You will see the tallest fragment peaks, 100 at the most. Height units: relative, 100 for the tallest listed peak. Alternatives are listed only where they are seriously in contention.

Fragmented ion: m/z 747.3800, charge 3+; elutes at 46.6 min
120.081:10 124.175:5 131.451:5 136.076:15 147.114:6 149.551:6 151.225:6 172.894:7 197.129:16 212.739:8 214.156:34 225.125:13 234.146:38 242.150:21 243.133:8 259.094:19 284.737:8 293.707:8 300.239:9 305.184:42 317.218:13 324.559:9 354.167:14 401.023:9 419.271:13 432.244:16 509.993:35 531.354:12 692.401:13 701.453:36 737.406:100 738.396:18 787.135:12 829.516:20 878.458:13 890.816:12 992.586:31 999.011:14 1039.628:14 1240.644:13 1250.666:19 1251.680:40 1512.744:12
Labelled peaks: 147.114 (y(1) +K), 234.146 (y(2) +S), 305.184 (y(3) +A), 531.354 (y(5) +LL), 701.453 (y(7) +GI), 829.516 (y(8) +Q), 992.586 (y(9) +Y), 1250.666 (y(11) +EE), 737.406 (y(13)-H2O 2+), 214.156 (internal QL-CO), 225.125 (internal LE-H2O), 242.150 (internal QL), 243.133 (internal LE), 259.094 (internal EE), 120.081 (imm F), 136.076 (imm Y)
Proposed peptide: NPSFM[Oxidation]RQLEEYQGILLASK
Estimated probability: 90%
Not ruled out: none
Modifications: oxidation on M5
Chemical formula: C99H158N26O31S
Calculated mass: 2239.1307 Da
Precursor error: -5.6 ppm
Bond coverage: 8 of 18
Source protein: Protein phosphatase Slingshot homolog 2 (SSH2, Q76I76)
Location: 432-450

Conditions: In terms of species, the sample is from Homo sapiens. The experiment used HCD for fragmentation.